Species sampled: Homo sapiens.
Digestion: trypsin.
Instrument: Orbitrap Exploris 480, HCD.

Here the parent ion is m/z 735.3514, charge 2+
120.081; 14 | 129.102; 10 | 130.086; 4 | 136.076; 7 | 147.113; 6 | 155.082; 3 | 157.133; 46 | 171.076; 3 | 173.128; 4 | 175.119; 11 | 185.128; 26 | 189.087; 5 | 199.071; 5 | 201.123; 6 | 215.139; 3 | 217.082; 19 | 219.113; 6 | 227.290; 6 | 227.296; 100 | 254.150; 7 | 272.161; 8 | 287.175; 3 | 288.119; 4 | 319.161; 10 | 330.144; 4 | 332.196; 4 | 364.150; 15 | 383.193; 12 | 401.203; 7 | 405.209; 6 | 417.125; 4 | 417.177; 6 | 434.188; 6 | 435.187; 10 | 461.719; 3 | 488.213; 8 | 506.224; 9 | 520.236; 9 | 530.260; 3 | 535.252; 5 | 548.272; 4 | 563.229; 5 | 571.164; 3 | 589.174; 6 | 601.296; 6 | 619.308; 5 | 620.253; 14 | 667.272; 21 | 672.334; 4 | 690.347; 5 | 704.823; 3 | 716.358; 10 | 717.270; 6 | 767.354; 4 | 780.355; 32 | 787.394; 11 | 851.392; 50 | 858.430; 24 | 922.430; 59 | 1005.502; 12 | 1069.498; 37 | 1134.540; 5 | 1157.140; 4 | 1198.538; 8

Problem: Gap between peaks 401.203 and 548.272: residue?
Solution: Peak-to-peak difference 147.069; matches phenylalanine (F), residue mass 147.068.

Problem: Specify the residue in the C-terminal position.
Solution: Arginine, i.e. R.

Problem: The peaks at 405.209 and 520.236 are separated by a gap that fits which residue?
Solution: A gap of 115.027 fits asparagine (N) with deamidation, residue mass 115.027.

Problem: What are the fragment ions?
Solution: 120.081 -> imm. F, 157.133 -> a2, 173.128 -> int. LS-CO, 175.119 -> y1, 185.128 -> b2, 189.087 -> int. SE-CO, 199.071 -> int. SE-H2O, 201.123 -> int. LS, 217.082 -> int. SE, 219.113 -> int. FA, 254.150 -> b3-H2O, 272.161 -> b3, 364.150 -> int. SEF, 383.193 -> b4-H2O, 401.203 -> b4, 405.209 -> y3, 435.187 -> int. SEFA, 461.719 -> y8++, 520.236 -> y4, 530.260 -> b5-H2O, 535.252 -> y9++, 548.272 -> b5, 601.296 -> b6-H2O, 619.308 -> b6, 667.272 -> y5, 672.334 -> b7-H2O, 690.347 -> b7, 716.358 -> y6-CH4SO, 780.355 -> y6, 787.394 -> y7-CH4SO, 851.392 -> y7, 858.430 -> y8-CH4SO, 922.430 -> y8, 1005.502 -> y9-CH4SO, 1069.498 -> y9, 1134.540 -> y10-CH4SO, 1198.538 -> y10

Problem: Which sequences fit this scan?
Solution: ALSEFAALM(ox)N(deam)TER, 99%

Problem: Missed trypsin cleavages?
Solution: No site was missed.

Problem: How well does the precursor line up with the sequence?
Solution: The error is +1.0 ppm, given a calculated m/z of 735.3507.